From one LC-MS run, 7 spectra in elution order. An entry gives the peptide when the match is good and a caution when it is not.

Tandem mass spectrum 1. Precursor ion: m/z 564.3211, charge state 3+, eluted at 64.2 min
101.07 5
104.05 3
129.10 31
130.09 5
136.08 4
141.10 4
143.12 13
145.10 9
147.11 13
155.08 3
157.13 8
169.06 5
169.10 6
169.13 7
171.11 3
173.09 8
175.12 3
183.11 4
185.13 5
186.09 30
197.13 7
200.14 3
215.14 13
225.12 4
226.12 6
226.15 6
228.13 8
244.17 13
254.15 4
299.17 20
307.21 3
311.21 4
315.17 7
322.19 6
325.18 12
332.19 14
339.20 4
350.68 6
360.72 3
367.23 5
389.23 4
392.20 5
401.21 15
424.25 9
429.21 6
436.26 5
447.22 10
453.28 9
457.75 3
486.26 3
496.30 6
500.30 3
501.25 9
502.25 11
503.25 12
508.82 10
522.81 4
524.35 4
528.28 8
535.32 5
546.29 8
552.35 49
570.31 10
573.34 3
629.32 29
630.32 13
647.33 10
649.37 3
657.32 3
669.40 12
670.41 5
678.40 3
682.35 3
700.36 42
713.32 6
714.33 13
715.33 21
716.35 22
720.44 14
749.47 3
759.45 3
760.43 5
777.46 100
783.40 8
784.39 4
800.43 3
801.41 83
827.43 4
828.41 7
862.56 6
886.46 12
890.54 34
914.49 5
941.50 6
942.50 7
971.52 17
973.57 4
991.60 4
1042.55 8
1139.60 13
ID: KPVQVPAGITAT[-18.0106]VDGQK (70%)
Precursor neutral mass: 1689.941 Da
Ion assignments: 101.07 (imm. Q), 129.10 (y1-H2O), 130.09 (y1-NH3), 141.10 (internal PA-CO), 143.12 (internal GI-CO), 145.10 (internal TA-CO), 147.11 (y1), 155.08 (internal AT[-18.0106]), 169.10 (internal PA), 169.13 (internal PV-CO), 171.11 (internal GI), 173.09 (internal TA), 183.11 (internal T[-18.0106]V), 186.09 (internal GQ), 197.13 (internal PV), 200.14 (internal VQ-CO), 215.14 (internal IT), 226.12 (internal PAG), 226.15 (b2), 228.13 (internal VQ), 254.15 (internal AT[-18.0106]V), 307.21 (b3-H2O), 315.17 (y6^2+), 332.19 (y3), 339.20 (internal PAGI), 350.68 (y7^2+), 360.72 (b7^2+), 389.23 (b8^2+), 392.20 (y8-H2O^2+), 401.21 (y8^2+), 424.25 (internal PVQV), 429.21 (y4-H2O), 436.26 (b4-NH3), 447.22 (y4), 453.28 (b4), 457.75 (y9^2+), 486.26 (y10^2+), 496.30 (b10^2+), 522.81 (b11-H2O^2+), 524.35 (a5), 528.28 (y5-H2O), 535.32 (b5-NH3), 546.29 (y5), 552.35 (b5), 570.31 (y12^2+), 573.34 (b12^2+), 629.32 (y6), 682.35 (y7-H2O), 700.36 (y7), 720.44 (b7), 759.45 (b8-H2O), 760.43 (b8-NH3), 777.46 (b8), 783.40 (y8-H2O), 801.41 (y8), 890.54 (b9), 914.49 (y9), 971.52 (y10), 973.57 (b10-H2O), 991.60 (b10), 1042.55 (y11), 1139.60 (y12)

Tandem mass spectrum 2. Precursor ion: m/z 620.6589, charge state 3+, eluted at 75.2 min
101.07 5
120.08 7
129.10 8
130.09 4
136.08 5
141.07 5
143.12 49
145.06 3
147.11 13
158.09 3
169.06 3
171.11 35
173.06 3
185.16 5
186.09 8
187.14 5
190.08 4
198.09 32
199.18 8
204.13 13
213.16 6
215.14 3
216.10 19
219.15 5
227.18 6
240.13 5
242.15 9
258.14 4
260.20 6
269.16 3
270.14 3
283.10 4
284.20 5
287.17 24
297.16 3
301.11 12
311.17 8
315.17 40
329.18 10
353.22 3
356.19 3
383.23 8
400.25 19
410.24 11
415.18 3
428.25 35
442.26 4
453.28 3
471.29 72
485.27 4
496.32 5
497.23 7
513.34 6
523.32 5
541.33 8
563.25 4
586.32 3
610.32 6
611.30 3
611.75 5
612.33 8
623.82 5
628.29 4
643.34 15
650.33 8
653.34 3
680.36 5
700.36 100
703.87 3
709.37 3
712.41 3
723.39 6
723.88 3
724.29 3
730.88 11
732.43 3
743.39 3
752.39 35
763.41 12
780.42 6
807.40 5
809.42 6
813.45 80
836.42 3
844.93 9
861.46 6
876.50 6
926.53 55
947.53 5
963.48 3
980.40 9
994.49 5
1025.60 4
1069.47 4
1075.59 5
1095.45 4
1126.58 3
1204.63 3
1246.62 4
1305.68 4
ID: AVANPTTEQAILSEMRK via the M+1 peak (99%)
Precursor neutral mass: 1858.955 Da (M+1 peak)
Residues the ladder does not order: A1-V2, S13-R16
Ion assignments: 101.07 (imm. Q), 129.10 (y1-H2O), 130.09 (y1-NH3), 143.12 (a2), 147.11 (y1), 171.11 (b2), 242.15 (b3), 356.19 (b4), 628.29 (internal PTTEQA), 650.33 (y5), 653.34 (y11^2+), 703.87 (y12^2+), 743.39 (y13-H2O^2+), 752.39 (y13^2+), 763.41 (y6), 809.42 (y14^2+), 836.42 (y15-NH3^2+), 844.93 (y15^2+), 876.50 (y7), 947.53 (y8), 1075.59 (y9), 1204.63 (y10), 1305.68 (y11)

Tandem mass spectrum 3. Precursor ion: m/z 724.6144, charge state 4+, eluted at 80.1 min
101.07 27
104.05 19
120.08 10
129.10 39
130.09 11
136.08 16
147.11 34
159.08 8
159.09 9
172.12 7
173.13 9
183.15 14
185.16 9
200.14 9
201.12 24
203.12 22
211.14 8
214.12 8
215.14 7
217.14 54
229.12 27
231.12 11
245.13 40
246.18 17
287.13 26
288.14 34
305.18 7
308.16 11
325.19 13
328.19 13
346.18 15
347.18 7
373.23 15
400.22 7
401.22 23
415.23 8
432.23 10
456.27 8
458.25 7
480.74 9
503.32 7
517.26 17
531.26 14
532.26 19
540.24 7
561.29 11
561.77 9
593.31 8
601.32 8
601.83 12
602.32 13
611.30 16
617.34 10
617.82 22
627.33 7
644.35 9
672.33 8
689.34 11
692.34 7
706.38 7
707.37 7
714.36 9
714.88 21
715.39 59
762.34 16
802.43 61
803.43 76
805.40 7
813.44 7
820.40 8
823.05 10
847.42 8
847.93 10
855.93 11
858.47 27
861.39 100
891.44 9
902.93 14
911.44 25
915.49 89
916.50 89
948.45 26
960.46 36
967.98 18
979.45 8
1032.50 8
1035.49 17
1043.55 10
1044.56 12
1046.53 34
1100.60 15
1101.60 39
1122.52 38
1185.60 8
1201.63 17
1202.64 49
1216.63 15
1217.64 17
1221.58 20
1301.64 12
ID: VKLIDEDTEEEKTYQIVGDQEADVK via the M+1 peak (90%)
From protein: Transcription elongation factor GreA (greA, Q1MDR7)
Precursor neutral mass: 2894.428 Da (M+1 peak)
Residues the ladder does not order: V1-D7, T8-Y14, G18-D19, E21-D23
Ion assignments: 101.07 (imm. Q), 129.10 (y1-H2O), 130.09 (y1-NH3), 136.08 (imm. Y), 147.11 (y1), 211.14 (b2-NH3), 246.18 (y2), 415.23 (y4-NH3), 480.74 (y9^2+), 561.29 (y5), 672.33 (y6-NH3), 689.34 (y6), 813.44 (b7), 847.42 (b14^2+), 847.93 (b14^2+ isotope), 861.39 (y8), 902.93 (b15-NH3^2+), 911.44 (b15^2+), 960.46 (y9), 967.98 (b16^2+), 1032.50 (y18-H2O^2+)

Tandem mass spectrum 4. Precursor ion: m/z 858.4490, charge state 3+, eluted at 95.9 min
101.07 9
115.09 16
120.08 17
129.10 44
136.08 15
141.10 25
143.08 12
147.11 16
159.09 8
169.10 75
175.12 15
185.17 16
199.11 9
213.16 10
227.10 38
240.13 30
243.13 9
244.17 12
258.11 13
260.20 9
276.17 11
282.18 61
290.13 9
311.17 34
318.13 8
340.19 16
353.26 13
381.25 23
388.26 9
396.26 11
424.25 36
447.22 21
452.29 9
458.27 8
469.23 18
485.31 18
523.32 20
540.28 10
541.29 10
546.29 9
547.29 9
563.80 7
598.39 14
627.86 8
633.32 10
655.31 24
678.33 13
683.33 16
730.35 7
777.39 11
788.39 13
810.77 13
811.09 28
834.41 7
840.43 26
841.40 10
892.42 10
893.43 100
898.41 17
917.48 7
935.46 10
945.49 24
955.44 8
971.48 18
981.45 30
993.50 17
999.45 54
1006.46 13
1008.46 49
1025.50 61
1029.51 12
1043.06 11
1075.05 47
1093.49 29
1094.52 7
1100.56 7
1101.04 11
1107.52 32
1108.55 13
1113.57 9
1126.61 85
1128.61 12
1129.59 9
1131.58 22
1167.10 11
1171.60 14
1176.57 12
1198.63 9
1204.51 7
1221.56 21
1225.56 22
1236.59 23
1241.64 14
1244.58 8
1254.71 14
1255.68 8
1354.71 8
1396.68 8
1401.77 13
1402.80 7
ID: AAPALVC[+57.0215]GNAM[+15.9949]VFKPSENTPLGALK via the M+1 peak (99%)
Precursor neutral mass: 2572.325 Da (M+1 peak)
Residues the ladder does not order: G8-V12, P15-T19, P20-L21, G22-A23
Ion assignments: 115.09 (a2), 120.08 (imm. F), 129.10 (y1-H2O), 143.08 (b2), 147.11 (y1), 240.13 (b3), 260.20 (y2), 282.18 (internal PAL), 311.17 (b4), 381.25 (internal PALV), 388.26 (y4), 396.26 (a5), 424.25 (b5), 452.29 (internal PLGAL), 523.32 (b6), 563.80 (y11^2+), 598.39 (y6), 627.86 (y12^2+), 945.49 (y18^2+), 993.50 (y19-CH4SO^2+), 1025.50 (y19^2+), 1075.05 (y20^2+), 1126.61 (y11), 1131.58 (y21^2+), 1167.10 (y22^2+), 1254.71 (y12), 1401.77 (y13)

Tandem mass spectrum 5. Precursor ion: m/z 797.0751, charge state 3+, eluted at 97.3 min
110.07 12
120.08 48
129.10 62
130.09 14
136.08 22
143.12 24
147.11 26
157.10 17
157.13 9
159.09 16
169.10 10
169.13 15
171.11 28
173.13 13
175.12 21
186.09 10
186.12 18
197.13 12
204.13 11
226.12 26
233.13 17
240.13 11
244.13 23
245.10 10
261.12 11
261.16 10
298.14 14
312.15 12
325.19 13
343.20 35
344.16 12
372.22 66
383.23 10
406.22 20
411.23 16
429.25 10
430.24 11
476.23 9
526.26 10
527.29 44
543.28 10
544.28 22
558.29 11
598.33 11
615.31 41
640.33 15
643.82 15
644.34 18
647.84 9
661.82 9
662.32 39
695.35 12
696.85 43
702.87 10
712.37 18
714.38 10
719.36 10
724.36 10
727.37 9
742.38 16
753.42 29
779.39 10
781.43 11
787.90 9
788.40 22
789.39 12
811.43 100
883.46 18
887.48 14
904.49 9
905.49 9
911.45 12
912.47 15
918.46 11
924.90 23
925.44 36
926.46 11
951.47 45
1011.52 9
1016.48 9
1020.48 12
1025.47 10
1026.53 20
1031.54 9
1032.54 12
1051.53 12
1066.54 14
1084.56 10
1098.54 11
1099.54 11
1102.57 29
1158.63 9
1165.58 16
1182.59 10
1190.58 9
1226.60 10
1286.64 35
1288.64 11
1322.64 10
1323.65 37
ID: DKVPAEIFTTPYTNPVAGDPQK via the M+1 peak (99%)
From protein: Solute-binding component of ABC transporter (RL0185, Q1MMX8)
Precursor neutral mass: 2388.203 Da (M+1 peak)
Residues the ladder does not order: D1-K2, P4-E6, F8-T10, P11-Y12, T13-N14, P20-Q21
Ion assignments: 120.08 (imm. F), 129.10 (y1-H2O), 130.09 (y1-NH3), 136.08 (imm. Y), 143.12 (internal VA-CO), 147.11 (y1), 169.10 (internal PA), 169.13 (internal VP-CO), 171.11 (internal VA), 197.13 (internal VP), 226.12 (b2-H2O), 233.13 (internal PY-CO), 244.13 (b2), 261.12 (internal PY), 261.16 (internal IF), 298.14 (internal PAE), 312.15 (b6-NH3^2+), 325.19 (b3-H2O), 343.20 (b3), 372.22 (y3), 406.22 (y8^2+), 411.23 (internal PAEI), 526.26 (y5-H2O), 543.28 (b10-NH3^2+), 544.28 (y5), 558.29 (internal PAEIF), 615.31 (y6), 640.33 (b6), 643.82 (y12^2+), 714.38 (y7), 753.42 (b7), 789.39 (b14^2+), 811.43 (y8), 883.46 (b8-NH3), 951.47 (b18^2+), 1026.53 (y10), 1084.56 (b10-H2O), 1102.57 (b10), 1182.59 (b11-NH3), 1286.64 (y12)

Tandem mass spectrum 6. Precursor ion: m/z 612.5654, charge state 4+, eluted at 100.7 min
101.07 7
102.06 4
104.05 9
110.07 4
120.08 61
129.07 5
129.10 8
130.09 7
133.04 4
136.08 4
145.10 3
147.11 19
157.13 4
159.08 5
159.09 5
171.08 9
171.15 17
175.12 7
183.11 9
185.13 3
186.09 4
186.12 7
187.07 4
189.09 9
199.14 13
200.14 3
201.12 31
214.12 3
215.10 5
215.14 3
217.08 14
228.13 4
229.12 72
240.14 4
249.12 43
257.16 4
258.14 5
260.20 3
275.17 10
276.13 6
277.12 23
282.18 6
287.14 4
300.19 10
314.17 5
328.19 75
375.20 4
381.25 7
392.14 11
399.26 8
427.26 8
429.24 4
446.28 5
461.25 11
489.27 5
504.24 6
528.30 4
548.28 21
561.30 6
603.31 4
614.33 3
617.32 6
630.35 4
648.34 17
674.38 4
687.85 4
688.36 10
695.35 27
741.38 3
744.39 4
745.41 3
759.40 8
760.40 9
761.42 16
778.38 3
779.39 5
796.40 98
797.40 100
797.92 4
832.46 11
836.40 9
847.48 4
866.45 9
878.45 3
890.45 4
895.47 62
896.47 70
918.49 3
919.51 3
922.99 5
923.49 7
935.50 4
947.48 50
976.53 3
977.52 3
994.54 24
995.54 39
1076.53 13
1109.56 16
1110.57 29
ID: TDTGQVIHLADYRPTDFVLER via the M+1 peak (85%)
Precursor neutral mass: 2446.232 Da (M+1 peak)
Residues the ladder does not order: T1-D2, T3-V6, A10-D11, Y12-E20
Ion assignments: 101.07 (imm. Q), 102.06 (imm. E), 110.07 (imm. H), 120.08 (imm. F), 136.08 (imm. Y), 175.12 (y1), 189.09 (a2), 217.08 (b2), 287.14 (y2-NH3), 648.34 (y10^2+), 741.38 (y12^2+), 760.40 (y6-H2O), 797.92 (y13^2+), 866.45 (y14^2+), 922.99 (y15^2+), 923.49 (y15^2+ isotope)

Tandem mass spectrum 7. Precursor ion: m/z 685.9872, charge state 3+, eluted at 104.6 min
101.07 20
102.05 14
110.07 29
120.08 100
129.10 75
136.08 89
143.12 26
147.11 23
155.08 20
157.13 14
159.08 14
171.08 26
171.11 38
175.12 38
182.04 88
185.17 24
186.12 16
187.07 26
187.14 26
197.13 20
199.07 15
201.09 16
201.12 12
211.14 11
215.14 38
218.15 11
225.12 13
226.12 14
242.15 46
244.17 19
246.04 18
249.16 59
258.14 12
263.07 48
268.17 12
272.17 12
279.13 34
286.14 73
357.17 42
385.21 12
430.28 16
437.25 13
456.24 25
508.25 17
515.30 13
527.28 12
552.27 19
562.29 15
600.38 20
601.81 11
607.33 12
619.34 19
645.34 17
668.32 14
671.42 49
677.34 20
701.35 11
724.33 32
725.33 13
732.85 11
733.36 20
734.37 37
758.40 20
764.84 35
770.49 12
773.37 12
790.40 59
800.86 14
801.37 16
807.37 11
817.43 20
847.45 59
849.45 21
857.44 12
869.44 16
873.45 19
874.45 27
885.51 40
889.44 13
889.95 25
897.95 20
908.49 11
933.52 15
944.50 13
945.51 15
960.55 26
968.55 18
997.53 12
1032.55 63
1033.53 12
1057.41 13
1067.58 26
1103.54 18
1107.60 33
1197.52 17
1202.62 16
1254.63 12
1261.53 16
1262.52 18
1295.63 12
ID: ADVAVAPGIGFGEM[+15.9949]GDDYVR via the M+1 peak (99%)
Precursor neutral mass: 2054.940 Da (M+1 peak)
Residues the ladder does not order: A1-D2, P7-I9, G10-F11, G12-M14, G15-D16, Y18-V19
Ion assignments: 102.05 (imm. E), 120.08 (imm. F), 136.08 (imm. Y), 159.08 (a2), 175.12 (y1), 187.07 (b2), 226.12 (internal APG), 242.15 (internal AVA), 258.14 (a3), 268.17 (internal VAP), 286.14 (b3), 357.17 (b4), 385.21 (internal DVAV), 437.25 (y3), 456.24 (b5), 527.28 (b6), 552.27 (y4), 724.33 (y6), 764.84 (y14^2+), 1057.41 (y9), 1197.52 (y11-CH4SO), 1261.53 (y11), 1262.52 (y11 isotope)

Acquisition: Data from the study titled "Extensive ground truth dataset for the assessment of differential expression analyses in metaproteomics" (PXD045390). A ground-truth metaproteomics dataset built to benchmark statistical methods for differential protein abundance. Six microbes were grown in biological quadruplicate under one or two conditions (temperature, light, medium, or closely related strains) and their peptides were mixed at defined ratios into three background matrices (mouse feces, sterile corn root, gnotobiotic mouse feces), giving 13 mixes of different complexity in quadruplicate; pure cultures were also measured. Proteins were cut into peptides with trypsin. Fragmentation by HCD; spectra measured on Orbitrap Exploris 480.